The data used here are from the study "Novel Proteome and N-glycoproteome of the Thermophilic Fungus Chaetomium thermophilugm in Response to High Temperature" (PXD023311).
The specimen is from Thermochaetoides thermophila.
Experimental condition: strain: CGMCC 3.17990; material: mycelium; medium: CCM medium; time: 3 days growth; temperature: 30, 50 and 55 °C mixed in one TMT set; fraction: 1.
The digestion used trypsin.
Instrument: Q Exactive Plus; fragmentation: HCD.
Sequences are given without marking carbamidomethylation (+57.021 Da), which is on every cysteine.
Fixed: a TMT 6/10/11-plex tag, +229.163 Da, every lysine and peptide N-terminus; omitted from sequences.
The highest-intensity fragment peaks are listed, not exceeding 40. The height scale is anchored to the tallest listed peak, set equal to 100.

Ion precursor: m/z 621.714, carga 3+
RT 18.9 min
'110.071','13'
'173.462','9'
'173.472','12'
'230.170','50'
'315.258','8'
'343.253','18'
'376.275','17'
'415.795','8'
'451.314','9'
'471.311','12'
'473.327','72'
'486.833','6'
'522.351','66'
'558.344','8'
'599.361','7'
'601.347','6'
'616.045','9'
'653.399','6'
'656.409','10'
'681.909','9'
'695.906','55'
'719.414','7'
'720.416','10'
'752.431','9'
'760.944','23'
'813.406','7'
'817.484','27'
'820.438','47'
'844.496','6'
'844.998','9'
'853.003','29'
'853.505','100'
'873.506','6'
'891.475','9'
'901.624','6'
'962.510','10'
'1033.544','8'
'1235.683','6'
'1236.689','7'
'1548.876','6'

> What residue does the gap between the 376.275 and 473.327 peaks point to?
With a residue mass of 97.053, proline (P) matches the gap of 97.052.

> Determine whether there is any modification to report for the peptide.
No, none.

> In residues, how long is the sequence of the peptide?
11 amino acid residues.

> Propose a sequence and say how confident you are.
LQSFDAAAKPK (99%)

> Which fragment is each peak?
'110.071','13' unassigned
'173.462','9' unassigned
'173.472','12' unassigned
'230.170','50' tag ion
'315.258','8' a1
'343.253','18' b1
'376.275','17' y1
'415.795','8' y3++
'451.314','9' y4++
'471.311','12' b2
'473.327','72' y2
'486.833','6' y5++
'522.351','66' y6++
'558.344','8' b3
'599.361','7' unassigned
'601.347','6' unassigned
'616.045','9' unassigned
'653.399','6' y8++
'656.409','10' unassigned
'681.909','9' unassigned
'695.906','55' b9++
'719.414','7' unassigned
'720.416','10' unassigned
'752.431','9' y10-NH3++
'760.944','23' y10++
'813.406','7' unassigned
'817.484','27' unassigned
'820.438','47' b5
'844.496','6' unassigned
'844.998','9' unassigned
'853.003','29' unassigned
'853.505','100' unassigned
'873.506','6' unassigned
'891.475','9' b6
'901.624','6' y4
'962.510','10' b7
'1033.544','8' b8
'1235.683','6' unassigned
'1236.689','7' unassigned
'1548.876','6' unassigned

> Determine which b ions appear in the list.
b1, b2, b3, b5, b6, b7, b8 and b9.

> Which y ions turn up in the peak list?
y1, y2, y3, y4, y5, y6, y8 and y10.